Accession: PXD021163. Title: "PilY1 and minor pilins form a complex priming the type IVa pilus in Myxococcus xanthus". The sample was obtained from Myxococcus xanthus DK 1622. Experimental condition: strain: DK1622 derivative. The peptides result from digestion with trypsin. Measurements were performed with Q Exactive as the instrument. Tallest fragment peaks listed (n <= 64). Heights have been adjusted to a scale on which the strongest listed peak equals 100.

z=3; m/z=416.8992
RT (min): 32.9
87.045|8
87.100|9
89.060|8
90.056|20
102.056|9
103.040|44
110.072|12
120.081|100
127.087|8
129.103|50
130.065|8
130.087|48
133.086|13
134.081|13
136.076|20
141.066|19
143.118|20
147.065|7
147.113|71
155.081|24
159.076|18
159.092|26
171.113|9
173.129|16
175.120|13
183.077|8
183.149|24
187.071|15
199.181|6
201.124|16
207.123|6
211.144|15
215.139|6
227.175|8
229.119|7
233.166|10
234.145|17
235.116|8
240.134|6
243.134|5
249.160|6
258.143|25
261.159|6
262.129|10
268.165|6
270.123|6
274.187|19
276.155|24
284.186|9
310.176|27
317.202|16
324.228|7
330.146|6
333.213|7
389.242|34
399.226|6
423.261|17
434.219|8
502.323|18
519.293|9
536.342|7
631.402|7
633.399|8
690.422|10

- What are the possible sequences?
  {"ADLGTTGPIIYK": "99%"}

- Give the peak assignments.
  y(1)-H2O 129.103 | y(1)-NH3 130.087 | Imm-Y 136.076 | y(1) 147.113 | a(2) 159.076 | b(2) 187.071 | int GPI 268.165 | y(2) 310.176 | y(5)²⁺ 317.202 | int PII 324.228 | y(3) 423.261 | y(4) 536.342 | y(5) 633.399 | y(6) 690.422

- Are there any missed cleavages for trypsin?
  Count: 0.

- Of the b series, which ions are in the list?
  b2.

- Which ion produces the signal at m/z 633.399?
  The peak at m/z 633.399 is assigned to y(5), which represents the last 5 residues (PIIYK), charge 1+.